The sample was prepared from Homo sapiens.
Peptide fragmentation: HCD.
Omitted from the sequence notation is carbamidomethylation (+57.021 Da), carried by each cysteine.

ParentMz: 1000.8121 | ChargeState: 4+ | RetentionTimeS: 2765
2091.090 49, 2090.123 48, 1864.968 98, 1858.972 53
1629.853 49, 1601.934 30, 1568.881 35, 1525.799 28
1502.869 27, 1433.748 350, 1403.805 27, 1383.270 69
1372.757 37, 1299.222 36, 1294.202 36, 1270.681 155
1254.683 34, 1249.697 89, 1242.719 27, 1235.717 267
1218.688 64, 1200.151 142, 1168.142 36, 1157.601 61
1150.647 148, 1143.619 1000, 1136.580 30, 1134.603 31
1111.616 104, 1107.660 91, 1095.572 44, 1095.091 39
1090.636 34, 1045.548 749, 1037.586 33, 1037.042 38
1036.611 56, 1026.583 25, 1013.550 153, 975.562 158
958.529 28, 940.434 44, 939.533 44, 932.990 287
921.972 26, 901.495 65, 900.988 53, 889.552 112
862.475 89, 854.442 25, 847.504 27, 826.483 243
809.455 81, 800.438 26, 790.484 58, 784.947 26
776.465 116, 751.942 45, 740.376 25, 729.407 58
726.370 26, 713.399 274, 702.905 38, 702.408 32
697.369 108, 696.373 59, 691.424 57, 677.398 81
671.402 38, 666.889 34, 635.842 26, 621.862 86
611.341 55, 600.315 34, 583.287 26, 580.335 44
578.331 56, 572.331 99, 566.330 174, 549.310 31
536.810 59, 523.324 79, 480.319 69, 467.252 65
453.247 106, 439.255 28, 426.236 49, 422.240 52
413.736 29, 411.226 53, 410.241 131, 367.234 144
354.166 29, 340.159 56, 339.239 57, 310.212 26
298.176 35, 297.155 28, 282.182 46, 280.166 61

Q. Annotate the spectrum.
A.
282.182 → int(PLA)
297.155 → int(AQP)
310.212 → int(VLP)
367.234 → int(PAVV)
410.241 → int(PLAQ)
411.226 → y_3
422.240 → int(PVPQ)
453.247 → int(LPQN)
480.319 → int(PAVVL)
566.330 → int(PQNIL)
578.331 → int(PLAQPA)
583.287 → b_5-NH3
600.315 → b_5
611.341 → y_5
696.373 → b_6-NH3
697.369 → y_18+++
713.399 → b_6
726.370 → y_6
800.438 → y_21+++
809.455 → b_7-NH3
826.483 → b_7
900.988 → y_16-CH4SO++
901.495 → y_16-CH4SO++ 13C
932.990 → y_16++
1013.550 → y_18-CH4SO++
1026.583 → y_28+++
1036.611 → b_9
1037.042 → y_18-NH3++
1045.548 → y_18++
1090.636 → b_10-NH3
1095.091 → y_19++
1107.660 → b_10
1111.616 → y_20-CH4SO++
1134.603 → y_20-H2O++
1143.619 → y_20++
1150.647 → y_10
1200.151 → y_21++
1218.688 → b_11-NH3
1235.717 → b_11
1299.222 → y_23++
1383.270 → y_25++
1403.805 → b_13
1502.869 → b_14
1525.799 → y_13
1601.934 → b_15
1864.968 → y_16

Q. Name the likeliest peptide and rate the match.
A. FLPQNILPLAQPAVVLPVPQPEIM(ox)EVPKAKDTVYTK, probability 99%

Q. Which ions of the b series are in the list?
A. b5, b6, b7, b9, b10, b11, b13, b14 and b15.

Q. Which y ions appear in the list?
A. y3, y5, y6, y10, y13, y16, y18, y19, y20, y21, y23, y25 and y28.

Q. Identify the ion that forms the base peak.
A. The peak at m/z 1143.619 is the ion y_20++, which here means the last 20 residues (PVPQPEIMEVPKAKDTVYTK), charge 2+.

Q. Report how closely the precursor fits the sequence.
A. We calculate m/z 1000.8112, so the error is +0.9 ppm.